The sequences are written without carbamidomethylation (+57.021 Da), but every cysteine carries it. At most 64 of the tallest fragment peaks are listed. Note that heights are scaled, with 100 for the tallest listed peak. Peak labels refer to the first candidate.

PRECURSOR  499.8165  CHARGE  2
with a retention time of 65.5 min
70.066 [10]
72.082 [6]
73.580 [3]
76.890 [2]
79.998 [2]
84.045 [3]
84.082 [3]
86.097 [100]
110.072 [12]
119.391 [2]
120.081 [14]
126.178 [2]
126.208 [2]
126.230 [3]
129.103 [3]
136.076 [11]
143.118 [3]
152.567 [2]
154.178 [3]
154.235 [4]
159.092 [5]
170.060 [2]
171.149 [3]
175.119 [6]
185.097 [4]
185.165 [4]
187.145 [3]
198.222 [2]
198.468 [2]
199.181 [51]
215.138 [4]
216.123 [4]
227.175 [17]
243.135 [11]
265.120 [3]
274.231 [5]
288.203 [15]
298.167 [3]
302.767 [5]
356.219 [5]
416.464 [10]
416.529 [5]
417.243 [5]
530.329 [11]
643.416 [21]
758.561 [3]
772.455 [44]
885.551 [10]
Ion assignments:
175.119 y1 +R
288.203 y2 +L
417.243 y3 +E
530.329 y4 +I
643.416 y5 +L
772.455 y6 +E
885.551 y7 +L
227.175 b2 +LL
356.219 b3 +E
199.181 a2
215.138 internal LE-CO
243.135 internal LE
84.045 Imm-E-H2O
86.097 Imm-L/I
Suggested sequence: LLELIELR, probability 0.99
Modifications: none | Molecular formula: C46H83N11O13 | Theoretical neutral mass: 997.6172 Da | Share of listed intensity explained: 67% | Cleavages seen: 7 of 7 | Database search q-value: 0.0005 | Protein match: Eukaryotic translation initiation factor 4E-binding protein Mextli (mxt, Q9VR35) | Location: 104-111 | Neutral mass: 997.618 Da | Residues whose order the peaks leave open: none

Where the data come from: The analysed material came from Drosophila melanogaster. For digestion, trypsin was used. For these measurements the instrument was Q Exactive HF and fragmentation was done by HCD.